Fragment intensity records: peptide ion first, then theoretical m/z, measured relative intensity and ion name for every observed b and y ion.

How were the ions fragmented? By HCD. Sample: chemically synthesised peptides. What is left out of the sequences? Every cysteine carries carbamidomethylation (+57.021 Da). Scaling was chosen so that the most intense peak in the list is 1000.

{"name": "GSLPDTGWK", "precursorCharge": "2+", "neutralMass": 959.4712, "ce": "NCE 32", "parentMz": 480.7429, "moz": [145.061,147.113,258.145,333.192,352.174,390.214,408.716,491.261,606.288,703.341,816.425], "y": [40,70,10,50,490,50,60,250,120,1000,50], "ann": ["b2","y1","b3","y2","y6^2+","y3","y7^2+","y4","y5","y6","y7"]}

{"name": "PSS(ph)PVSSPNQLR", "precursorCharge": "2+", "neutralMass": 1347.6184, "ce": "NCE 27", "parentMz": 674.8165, "moz": [175.119,185.092,288.203,352.090,416.262,499.275,530.305,548.212,582.774,627.357,714.389,801.421,900.490,997.543,1164.541,1251.573], "y": [110,80,30,620,20,170,20,180,30,420,440,980,120,1000,50,70], "ann": ["y1","b2","y2","b3","y3","y9^2+","y4","b5","y10^2+","y5","y6","y7","y8","y9","y10","y11"]}

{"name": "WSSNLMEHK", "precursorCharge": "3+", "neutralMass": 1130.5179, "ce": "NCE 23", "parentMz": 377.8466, "moz": [147.113,272.631,274.119,284.172,329.173,386.195,413.214,429.711,473.227,475.194,493.213,544.255,588.278,657.339,771.382], "y": [98,73,49,171,98,98,317,195,1000,98,73,683,49,122,98], "ann": ["y1","y4^2+","b2","y2","y5^2+","y6^2+","y3","y7^2+","y8^2+","b4","b8^2+","y4","b5","y5","y6"]}

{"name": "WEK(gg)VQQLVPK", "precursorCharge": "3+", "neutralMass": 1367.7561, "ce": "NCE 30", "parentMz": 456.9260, "moz": [147.113,244.166,316.129,329.171,343.234,356.721,393.201,456.318,457.230,527.324,558.267,584.377,611.833,657.336,712.435,785.394,811.504,913.453], "y": [90,1000,70,40,170,10,40,110,20,20,90,130,10,60,80,30,40,20], "ann": ["y1","y2","b2","b4^2+","y3","y6^2+","b5^2+","y4","b6^2+","y8^2+","b3","y5","b9^2+","b4","y6","b5","y7","b6"]}

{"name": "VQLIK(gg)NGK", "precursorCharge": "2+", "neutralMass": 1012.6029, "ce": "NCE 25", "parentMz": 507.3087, "moz": [147.113,228.134,318.177,341.218,393.745,454.302,457.775,560.315,673.399,696.440,786.483], "y": [180,440,20,160,120,20,80,140,250,10,1000], "ann": ["y1","b2","y3","b3","y6^2+","b4","y7^2+","y4","y5","b5","y6"]}

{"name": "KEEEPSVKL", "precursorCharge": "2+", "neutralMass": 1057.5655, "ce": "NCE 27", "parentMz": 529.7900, "moz": [132.102,258.145,260.197,359.265,387.187,446.297,464.243,516.230,543.350,613.283,672.393,700.315,799.383,801.435,927.478,930.478], "y": [50,38,425,38,38,13,38,175,263,13,50,150,1000,200,75,313], "ann": ["y1","b2","y2","y3","b3","y4","b8^2+","b4","y5","b5","y6","b6","b7","y7","b8","y8"]}

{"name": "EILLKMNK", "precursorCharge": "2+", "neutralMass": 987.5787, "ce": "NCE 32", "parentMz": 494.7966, "moz": [147.113,243.134,260.649,261.156,317.191,356.218,373.733,392.196,430.275,469.302,520.291,633.375,728.438,746.459,842.480,859.543], "y": [210,520,20,270,80,150,420,580,140,20,720,750,80,1000,40,30], "ann": ["y1","b2","y4^2+","y2","y5^2+","b3","y6^2+","y3","y7^2+","b4","y4","y5","b6","y6","b7","y7"]}

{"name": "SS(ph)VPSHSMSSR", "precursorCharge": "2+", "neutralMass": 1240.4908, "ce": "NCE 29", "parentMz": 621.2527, "moz": [175.119,255.038,349.183,352.661,354.106,396.177,444.703,480.223,494.237,567.255,704.314,791.346,888.399], "y": [10,10,20,80,90,40,1000,30,60,100,50,60,640], "ann": ["y1","b2","y3","y6^2+","b3","y7^2+","y8^2+","y4","y9^2+","y5","y6","y7","y8"]}